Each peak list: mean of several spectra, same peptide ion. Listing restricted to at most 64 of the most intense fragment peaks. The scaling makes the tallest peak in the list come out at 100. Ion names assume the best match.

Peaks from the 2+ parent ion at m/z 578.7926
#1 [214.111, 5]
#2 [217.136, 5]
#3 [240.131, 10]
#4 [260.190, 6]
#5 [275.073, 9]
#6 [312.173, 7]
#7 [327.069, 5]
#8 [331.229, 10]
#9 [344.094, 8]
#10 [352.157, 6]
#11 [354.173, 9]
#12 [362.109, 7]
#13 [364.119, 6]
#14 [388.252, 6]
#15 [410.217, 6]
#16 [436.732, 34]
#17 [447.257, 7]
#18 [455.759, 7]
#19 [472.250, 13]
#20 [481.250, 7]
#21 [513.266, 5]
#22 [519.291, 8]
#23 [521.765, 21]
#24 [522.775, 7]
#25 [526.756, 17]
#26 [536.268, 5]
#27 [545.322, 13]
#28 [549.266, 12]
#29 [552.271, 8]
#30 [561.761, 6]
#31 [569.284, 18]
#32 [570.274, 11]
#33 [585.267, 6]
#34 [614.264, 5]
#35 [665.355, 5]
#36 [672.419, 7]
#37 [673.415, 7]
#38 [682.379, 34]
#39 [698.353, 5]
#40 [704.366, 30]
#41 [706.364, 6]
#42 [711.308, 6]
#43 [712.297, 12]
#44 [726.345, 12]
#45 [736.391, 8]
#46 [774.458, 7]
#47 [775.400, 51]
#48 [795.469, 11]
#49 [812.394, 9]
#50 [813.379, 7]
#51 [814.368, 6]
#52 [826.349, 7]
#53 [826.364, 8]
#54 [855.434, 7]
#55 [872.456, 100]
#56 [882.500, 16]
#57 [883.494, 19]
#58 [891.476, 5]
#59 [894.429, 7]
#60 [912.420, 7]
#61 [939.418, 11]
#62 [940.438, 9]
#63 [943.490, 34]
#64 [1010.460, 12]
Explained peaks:
331.229: y3
545.322: y5
682.379: y6
795.469: y7
882.500: y8
521.765: y9++
275.073: b2
362.109: b3
711.308: b6
826.349: b7
939.418: b8
1010.460: b9
665.355: y6-NH3
344.094: b3-H2O
570.274: p-NH3++
352.157: int HVD
Possible identities:
- NC[Carbamidomethyl]SLHVDLAK - confident
Mods: carbamidomethylation on C2 | Monoisotopic mass: 1155.5706 Da | Intensity explained: 24% | Backbone bonds with an ion: 9 of 9 | Order not shown by the fragments: none

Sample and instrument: This one is from Zea mays. Fragmentation = CID.